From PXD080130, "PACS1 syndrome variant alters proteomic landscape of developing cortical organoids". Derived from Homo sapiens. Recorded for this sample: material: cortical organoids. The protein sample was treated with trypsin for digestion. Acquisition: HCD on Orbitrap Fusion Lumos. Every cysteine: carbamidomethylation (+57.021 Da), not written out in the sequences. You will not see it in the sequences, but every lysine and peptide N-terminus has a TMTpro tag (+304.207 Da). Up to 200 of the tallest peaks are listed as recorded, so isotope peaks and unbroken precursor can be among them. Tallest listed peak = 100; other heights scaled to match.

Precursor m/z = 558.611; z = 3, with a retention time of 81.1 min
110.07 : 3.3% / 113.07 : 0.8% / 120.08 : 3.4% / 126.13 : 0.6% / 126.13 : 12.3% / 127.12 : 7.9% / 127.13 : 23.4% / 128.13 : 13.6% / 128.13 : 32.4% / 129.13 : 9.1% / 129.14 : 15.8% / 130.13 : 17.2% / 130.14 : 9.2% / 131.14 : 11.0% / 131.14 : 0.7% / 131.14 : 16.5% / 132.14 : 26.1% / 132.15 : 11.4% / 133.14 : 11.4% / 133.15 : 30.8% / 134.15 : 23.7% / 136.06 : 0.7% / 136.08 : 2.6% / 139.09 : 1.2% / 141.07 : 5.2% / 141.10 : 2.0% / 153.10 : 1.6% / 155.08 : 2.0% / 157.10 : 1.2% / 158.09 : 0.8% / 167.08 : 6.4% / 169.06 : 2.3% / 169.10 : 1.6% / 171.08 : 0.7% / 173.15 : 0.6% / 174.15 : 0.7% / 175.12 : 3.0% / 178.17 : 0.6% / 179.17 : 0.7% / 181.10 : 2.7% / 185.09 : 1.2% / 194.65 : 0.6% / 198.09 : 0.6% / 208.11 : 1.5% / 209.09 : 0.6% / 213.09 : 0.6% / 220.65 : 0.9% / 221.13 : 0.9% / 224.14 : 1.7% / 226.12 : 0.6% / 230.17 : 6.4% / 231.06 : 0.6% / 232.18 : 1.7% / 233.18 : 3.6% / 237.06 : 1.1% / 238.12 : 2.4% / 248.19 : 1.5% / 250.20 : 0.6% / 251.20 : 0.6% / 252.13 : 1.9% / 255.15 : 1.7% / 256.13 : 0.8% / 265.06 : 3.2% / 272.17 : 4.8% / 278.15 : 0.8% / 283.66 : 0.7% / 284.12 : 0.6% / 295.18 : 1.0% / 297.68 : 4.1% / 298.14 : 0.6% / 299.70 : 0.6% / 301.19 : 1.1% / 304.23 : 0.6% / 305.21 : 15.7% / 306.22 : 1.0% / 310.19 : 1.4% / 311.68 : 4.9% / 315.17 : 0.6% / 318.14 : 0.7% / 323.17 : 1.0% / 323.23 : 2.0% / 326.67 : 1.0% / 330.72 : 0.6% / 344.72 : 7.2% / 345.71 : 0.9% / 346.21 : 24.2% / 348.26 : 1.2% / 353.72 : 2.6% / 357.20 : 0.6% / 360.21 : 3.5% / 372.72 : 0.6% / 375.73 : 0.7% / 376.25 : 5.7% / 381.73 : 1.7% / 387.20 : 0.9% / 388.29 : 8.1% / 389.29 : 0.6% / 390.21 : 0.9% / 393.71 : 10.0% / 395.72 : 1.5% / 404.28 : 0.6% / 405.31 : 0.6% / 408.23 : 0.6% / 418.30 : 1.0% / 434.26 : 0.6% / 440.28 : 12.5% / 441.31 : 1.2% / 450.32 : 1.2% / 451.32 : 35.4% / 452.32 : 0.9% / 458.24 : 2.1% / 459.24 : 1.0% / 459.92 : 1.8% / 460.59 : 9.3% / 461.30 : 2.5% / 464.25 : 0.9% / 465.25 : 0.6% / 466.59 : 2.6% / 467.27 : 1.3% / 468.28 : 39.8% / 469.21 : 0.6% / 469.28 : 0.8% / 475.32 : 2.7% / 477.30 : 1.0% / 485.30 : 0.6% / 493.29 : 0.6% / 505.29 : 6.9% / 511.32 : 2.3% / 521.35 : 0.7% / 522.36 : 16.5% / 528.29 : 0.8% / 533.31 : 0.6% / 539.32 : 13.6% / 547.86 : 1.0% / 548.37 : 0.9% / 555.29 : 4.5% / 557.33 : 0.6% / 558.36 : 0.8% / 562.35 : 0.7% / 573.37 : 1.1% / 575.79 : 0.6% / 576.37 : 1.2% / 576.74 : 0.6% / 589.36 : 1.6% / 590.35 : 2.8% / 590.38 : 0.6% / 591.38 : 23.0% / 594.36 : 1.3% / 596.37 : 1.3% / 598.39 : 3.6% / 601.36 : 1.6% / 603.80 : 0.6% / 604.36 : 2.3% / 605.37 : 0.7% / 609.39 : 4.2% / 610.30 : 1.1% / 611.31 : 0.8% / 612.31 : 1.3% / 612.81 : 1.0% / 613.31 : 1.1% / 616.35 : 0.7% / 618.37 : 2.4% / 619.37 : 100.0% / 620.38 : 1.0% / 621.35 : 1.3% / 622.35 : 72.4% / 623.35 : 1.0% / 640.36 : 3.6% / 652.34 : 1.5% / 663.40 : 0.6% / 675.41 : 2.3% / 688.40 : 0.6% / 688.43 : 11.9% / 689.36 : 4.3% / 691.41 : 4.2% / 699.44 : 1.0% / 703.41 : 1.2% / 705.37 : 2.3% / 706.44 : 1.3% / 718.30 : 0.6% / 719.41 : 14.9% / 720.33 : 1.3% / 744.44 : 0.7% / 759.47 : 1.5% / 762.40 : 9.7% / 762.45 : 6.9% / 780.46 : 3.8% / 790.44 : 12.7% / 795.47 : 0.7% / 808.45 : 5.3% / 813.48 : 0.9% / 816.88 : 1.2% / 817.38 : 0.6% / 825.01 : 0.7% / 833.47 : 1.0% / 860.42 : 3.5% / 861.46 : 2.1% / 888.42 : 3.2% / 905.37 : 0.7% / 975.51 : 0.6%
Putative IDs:
  YAT[Phospho]PAPS[Phospho]AK: very strong
Modifications: phosphorylation on T3 and phosphorylation on S7; Matched intensity: 60%; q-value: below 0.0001; Species: Homo sapiens; Residues whose order the peaks leave open: P4-A5
Annotation:
* 126.13 = reporter ion
* 126.13 = reporter ion
* 127.12 = reporter ion
* 127.13 = reporter ion
* 128.13 = reporter ion
* 128.13 = reporter ion
* 129.13 = reporter ion
* 129.14 = reporter ion
* 130.13 = reporter ion
* 130.14 = reporter ion
* 131.14 = reporter ion
* 131.14 = reporter ion
* 131.14 = reporter ion
* 132.14 = reporter ion
* 132.15 = reporter ion
* 133.14 = reporter ion
* 133.15 = reporter ion
* 134.15 = reporter ion
* 136.08 = immonium Y
* 141.10 = int. PA-CO
* 169.10 = int. PA
* 237.06 = int. PS[Phospho]-CO
* 265.06 = int. PS[Phospho]
* 305.21 = tag ion
* 306.22 = tag ion iso1
* 344.72 = y(4)-H3PO4++
* 393.71 = y(4)++
* 440.28 = a(1)
* 451.32 = y(1)
* 452.32 = y(1) iso1
* 468.28 = b(1)
* 469.28 = b(1) iso1
* 511.32 = a(2)
* 522.36 = y(2)
* 539.32 = b(2)
* 591.38 = y(3)-H3PO4
* 622.35 = b(3)-H3PO4
* 623.35 = b(3)-H3PO4 iso1
* 688.43 = y(4)-H3PO4
* 689.36 = y(3)
* 719.41 = b(4)-H3PO4
* 720.33 = b(3)
* 759.47 = y(5)-H3PO4
* 790.44 = b(5)-H3PO4
* 860.42 = a(5)
* 888.42 = b(5)